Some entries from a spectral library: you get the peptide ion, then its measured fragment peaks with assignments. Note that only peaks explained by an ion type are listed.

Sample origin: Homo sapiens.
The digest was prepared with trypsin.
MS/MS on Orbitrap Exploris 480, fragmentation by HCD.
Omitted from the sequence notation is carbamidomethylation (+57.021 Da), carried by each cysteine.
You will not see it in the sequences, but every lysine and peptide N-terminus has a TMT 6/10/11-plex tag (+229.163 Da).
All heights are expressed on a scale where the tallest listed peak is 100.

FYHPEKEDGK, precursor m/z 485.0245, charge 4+
[110.071,100] = imm H
[136.077,12] = imm Y
[230.170,92] = whole tag
[349.246,14] = a1
[376.275,36] = y1
[377.236,43] = b1
[433.296,40] = y2
[512.310,14] = a2
[517.821,33] = y5++
[540.302,72] = b2
[548.331,15] = y3
[582.337,28] = y6++
[630.863,30] = b6++
[649.371,21] = a3
[677.368,29] = b3
P(correct): 99%

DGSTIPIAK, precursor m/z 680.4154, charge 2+
[230.170,100] = whole tag
[345.195,10] = b1
[376.276,49] = y1
[402.222,6] = b2
[447.312,27] = y2
[489.251,7] = b3
[560.399,9] = y3
[562.304,9] = a4
[572.287,7] = b4-H2O
[590.293,29] = b4
[657.452,51] = y4
[671.409,6] = p-H2O++
[685.377,6] = b5-H2O
[703.378,25] = b5
[913.510,5] = b7
P(correct): 99%

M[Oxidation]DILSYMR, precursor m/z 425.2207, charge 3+
[136.076,29] = imm Y
[158.092,10] = y1-NH3
[175.119,32] = y1
[230.170,23] = whole tag
[289.132,14] = y2-NH3
[306.160,10] = y2
[377.202,8] = b1
[428.234,100] = b2-CH4SO
[469.224,12] = y3
[492.234,54] = b2
[541.319,12] = b3-CH4SO
[556.258,37] = y4
[605.320,15] = b3
[669.343,16] = y5
P(correct): 99%

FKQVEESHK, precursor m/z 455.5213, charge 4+
[110.071,100] = imm H
[120.081,6] = imm F
[197.104,4] = internal-SH-CO
[225.098,6] = internal-SH
[230.170,60] = whole tag
[257.171,30] = y2++
[291.683,4] = y3-H2O++
[300.686,11] = y3++
[349.247,2] = a1
[356.205,4] = y4-H2O++
[367.751,18] = b2++
[376.275,84] = y1
[431.781,38] = b3++
[451.022,3] = p-H2O++++
[451.271,4] = p-NH3++++
[481.315,23] = b4++
[513.334,22] = y2
[545.836,40] = b5++
[582.357,4] = y3-H2O
[600.366,13] = y3
[610.358,34] = b6++
[644.867,8] = b7-H2O++
[653.873,13] = b7++
[711.404,3] = y4-H2O
[729.408,5] = y4
[858.447,5] = y5
[957.521,2] = y6
P(correct): 99%

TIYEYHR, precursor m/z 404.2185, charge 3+
[110.071,16] = imm H
[112.087,2] = imm R-NH3
[136.076,100] = imm Y
[156.593,2] = y2++
[157.109,1] = y1-H2O
[158.092,3] = y1-NH3
[175.119,25] = y1
[229.611,1] = y3-NH3++
[230.170,13] = whole tag
[238.126,2] = y3++
[273.134,1] = internal-YH-CO
[293.641,2] = y4-H2O++
[295.150,6] = y2-NH3
[301.130,5] = internal-YH
[303.222,5] = a1
[312.178,16] = y2
[331.218,41] = b1
[412.165,1] = internal-EYH-H2O
[416.307,11] = a2
[426.292,4] = b2-H2O
[430.172,1] = internal-EYH
[444.301,37] = b2
[458.216,1] = y3-NH3
[475.240,16] = y3
[579.370,3] = a3
[586.273,4] = y4-H2O
[589.360,2] = b3-H2O
[604.284,10] = y4
[607.369,8] = b3
[708.416,1] = a4
[736.410,3] = b4
[767.352,2] = y5
P(correct): 99%